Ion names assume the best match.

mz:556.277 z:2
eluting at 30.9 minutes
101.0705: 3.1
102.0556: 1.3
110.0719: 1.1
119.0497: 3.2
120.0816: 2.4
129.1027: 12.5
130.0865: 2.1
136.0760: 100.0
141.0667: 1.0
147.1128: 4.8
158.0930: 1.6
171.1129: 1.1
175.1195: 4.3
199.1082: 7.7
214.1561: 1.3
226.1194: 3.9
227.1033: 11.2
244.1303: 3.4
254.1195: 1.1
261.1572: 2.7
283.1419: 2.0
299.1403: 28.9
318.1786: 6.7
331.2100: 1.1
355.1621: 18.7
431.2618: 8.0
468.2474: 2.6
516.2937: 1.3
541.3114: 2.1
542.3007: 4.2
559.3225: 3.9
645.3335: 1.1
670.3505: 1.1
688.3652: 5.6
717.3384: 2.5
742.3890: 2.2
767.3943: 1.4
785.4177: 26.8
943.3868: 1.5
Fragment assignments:
y1	147.1128
y2	261.1572
y3	318.1786
y4	431.2618
y5	559.3225
y6	688.3652
y7	785.4177
y1-H2O	129.1027
y1-NH3	130.0865
y2-NH3	244.1303
y5-NH3	542.3007
y6-H2O	670.3505
a2	299.1403
internal-LG	171.1129
internal-PE-CO	199.1082
internal-PE	227.1033
internal-PEQ	355.1621
internal-PEQL	468.2474
Q immonium	101.0705
E immonium	102.0556
Y immonium	136.0760
Call: YYPEQLGNK (confident, 99%)
Theoretical neutral mass: 1110.5346 Da | Source protein: VWFA domain-containing protein (HMPREF9195_01818, A0AA87NQQ6) | Residues: 546-554 | Precursor neutral mass: 1110.539 Da | Order not fixed by the main ion series: none
Likely interfering peptide: YRYEDTDKNANLPENAGVR [z=4] - y1 175.1195, y3 331.2100, y5 516.2937, y6 645.3335, y7 742.3890, b7 943.3868

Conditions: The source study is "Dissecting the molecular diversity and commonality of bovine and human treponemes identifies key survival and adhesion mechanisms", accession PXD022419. Conditions of this sample: material: cell pellet. The peptides come from proteins digested with trypsin. MS instrument: Q Exactive.